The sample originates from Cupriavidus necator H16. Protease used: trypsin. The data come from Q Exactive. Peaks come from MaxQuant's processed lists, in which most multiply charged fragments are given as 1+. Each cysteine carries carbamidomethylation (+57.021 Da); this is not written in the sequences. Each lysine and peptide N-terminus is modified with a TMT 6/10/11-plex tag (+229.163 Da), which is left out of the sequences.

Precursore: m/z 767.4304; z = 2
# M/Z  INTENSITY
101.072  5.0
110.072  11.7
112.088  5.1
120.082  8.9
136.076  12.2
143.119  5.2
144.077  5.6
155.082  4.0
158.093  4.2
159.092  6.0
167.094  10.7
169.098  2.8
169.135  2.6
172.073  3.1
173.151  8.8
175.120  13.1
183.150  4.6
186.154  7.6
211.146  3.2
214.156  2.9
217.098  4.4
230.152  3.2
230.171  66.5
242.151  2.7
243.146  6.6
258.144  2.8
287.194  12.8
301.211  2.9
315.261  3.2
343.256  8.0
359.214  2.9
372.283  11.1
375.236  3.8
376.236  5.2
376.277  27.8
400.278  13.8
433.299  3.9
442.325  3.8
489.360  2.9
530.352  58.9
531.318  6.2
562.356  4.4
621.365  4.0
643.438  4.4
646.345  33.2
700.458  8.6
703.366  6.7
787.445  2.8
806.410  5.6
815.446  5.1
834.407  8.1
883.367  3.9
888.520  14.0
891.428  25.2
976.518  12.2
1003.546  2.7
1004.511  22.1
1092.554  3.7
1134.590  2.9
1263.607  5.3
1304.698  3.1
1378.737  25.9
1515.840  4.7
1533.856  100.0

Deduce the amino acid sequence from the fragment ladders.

Neutral precursor mass: 1532.846 Da, from m/z 767.4304 at charge 2+.

y ladder, starting at 19.018 for water plus a proton, read from the C-terminus:
y1 376.277: +357.259 = K(+229.16)
y2 433.299: +57.022 = G
y3 530.352: +97.053 = P
y4 643.438: +113.086 = L/I
y5 700.458: +57.020 = G
y7 888.520: +188.062 = a gap that may be G + M, or S + T (this step gives no order)
y8 1003.546: +115.026 = D
y9 1134.590: +131.044 = M
Remainder from the last y ion to MH+: 399.26 = a gap that may be A + V, or G + L/I, after taking off the terminal +229.16 (this step gives no order)

b series, read from the N-terminus, beginning at a proton (1.007):
b1 287.194: +286.187 = G with the terminal +229.16
b2 400.278: +113.084 = L/I
b3 531.318: +131.040 = M
b4 646.345: +115.027 = D
b5 703.366: +57.021 = G
b6 834.407: +131.041 = M
b7 891.428: +57.021 = G
b8 1004.511: +113.083 = L/I
What is left from the last b ion to MH+ less water: 511.33 = a gap (residues unknown)

GLMDGMGLPGK, calculated mass 1532.846 Da, is the peptide that was matched. These steps cannot tell L from I.

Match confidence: 0.99
Peak labels: precursor 1533.856, whole tag 230.171, y3 530.352, b4 646.345, y1 376.277, b7 891.428, b8 1004.511, y7 888.520, b2 400.278, b1 287.194, a8 976.518, a2 372.283, y5 700.458, b6 834.407, b5 703.366, b3 531.318, a6 806.410, y4 643.438, y2 433.299, y9 1134.590, y8 1003.546